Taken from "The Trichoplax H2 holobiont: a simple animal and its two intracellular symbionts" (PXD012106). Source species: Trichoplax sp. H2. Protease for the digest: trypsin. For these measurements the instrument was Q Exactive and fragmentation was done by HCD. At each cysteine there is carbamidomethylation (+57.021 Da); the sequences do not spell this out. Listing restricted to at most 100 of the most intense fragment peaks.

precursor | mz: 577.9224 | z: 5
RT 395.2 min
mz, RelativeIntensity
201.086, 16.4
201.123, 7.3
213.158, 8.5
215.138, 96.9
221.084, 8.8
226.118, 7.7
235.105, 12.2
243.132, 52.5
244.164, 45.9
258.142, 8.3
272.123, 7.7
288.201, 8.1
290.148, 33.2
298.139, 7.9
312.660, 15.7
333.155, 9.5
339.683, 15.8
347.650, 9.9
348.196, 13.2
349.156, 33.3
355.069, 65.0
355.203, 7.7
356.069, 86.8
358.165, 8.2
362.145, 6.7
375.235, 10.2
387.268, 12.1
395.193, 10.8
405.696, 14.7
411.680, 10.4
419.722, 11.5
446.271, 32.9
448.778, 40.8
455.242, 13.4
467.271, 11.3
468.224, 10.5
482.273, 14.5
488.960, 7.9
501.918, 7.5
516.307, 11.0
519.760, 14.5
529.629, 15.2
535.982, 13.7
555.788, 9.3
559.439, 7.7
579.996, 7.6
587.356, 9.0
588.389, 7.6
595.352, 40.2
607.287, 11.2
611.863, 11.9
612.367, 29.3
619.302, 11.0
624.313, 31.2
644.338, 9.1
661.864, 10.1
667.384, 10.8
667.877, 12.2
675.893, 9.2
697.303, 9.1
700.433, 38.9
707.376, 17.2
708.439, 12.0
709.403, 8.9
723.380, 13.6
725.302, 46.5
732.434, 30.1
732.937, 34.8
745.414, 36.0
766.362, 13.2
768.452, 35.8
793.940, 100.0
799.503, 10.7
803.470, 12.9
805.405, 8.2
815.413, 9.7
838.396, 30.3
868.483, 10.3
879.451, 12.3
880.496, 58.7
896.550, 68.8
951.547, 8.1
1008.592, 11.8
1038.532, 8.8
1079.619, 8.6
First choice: LEAARPALEEAEAALQTIKPSHIATVR, probability 90%
Calculated monoisotopic mass: 2884.5771 Da; Explained intensity: 24%; Residues the ladder does not order: L1-E2, A3-A7, L8-E12, T17-I18, P20-I23, T25-R27
Fragment assignments: a2 at 215.138 | y8 at 880.496 | b2 at 243.132 | y13(2+)+i at 732.937 | y4 at 446.271 | y13(2+) at 732.434 | y15(3+) at 535.982 | y15(2+) at 803.470 | y11(2+) at 611.863 | y9 at 1008.592 | y12-NH3(2+) at 667.384 | y3 at 375.235 | y12(2+) at 675.893 | b7 at 709.403 | b7(2+) at 355.203 | int(EAA) at 272.123